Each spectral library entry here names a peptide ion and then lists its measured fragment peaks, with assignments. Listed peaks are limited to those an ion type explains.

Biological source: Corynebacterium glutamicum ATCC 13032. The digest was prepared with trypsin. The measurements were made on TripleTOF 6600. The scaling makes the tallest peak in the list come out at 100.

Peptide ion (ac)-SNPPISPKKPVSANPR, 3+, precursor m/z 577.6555
255.143 12 y2-NH3
487.761 16 b9-NH3++
544.292 31 y5
643.350 11 y6
740.403 100 y7
744.434 6 y14++
868.496 12 y8
996.587 5 y9
1075.631 2 y10-H2O
1093.650 24 y10
1180.685 12 y11
1293.762 3 y12
1390.795 2 y13
Probability: 99%